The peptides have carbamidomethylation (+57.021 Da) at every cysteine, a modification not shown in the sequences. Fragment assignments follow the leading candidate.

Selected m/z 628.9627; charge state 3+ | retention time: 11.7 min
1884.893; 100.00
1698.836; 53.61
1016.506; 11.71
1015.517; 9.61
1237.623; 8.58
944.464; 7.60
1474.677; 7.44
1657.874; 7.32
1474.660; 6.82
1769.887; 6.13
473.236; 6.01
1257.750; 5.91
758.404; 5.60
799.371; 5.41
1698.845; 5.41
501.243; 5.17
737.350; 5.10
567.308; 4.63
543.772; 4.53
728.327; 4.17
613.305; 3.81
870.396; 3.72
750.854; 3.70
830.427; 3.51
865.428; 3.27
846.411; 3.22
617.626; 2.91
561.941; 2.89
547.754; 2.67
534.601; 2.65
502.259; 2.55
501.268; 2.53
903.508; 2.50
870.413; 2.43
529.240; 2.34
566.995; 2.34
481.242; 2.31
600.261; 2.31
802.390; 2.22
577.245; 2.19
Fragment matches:
- 501.243: y(5)+
- 944.464: y(9)+
- 543.772: y(11)++
- 737.350: y(15)++
- 1698.836: y(17)+
- 1769.887: y(18)+
- 728.327: b(7)+
- 799.371: b(8)+
- 870.396: b(9)+
- 481.242: b(5)-H2O+
- 1884.893: precursor+
- 613.305: PKSDNA internal
Match: DAPKSDNAAADAEKDGGPR, probability 90%
Modified residues: none
Monoisotopic mass: 1883.8609 Da
Explained intensity: 62%
Backbone bonds with an ion: 8 of 18
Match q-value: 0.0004
Measured neutral mass: 1883.866 Da
Residues the ladder does not order: P3-K4, S5-N7, D11-K14, D15-R19

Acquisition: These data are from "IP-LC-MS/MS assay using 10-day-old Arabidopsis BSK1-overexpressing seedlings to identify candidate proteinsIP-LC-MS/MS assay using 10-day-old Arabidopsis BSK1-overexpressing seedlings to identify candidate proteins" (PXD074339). Species of origin: Arabidopsis thaliana. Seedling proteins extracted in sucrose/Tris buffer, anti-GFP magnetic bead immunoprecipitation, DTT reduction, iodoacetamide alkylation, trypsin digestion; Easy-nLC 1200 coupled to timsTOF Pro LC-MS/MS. Sample details: material: seedlings; time: 10 days; extract: anti-GFP immunoprecipitation. Digest: trypsin. The peptide ions were fragmented by CID; the mass spectrometer was timsTOF Pro.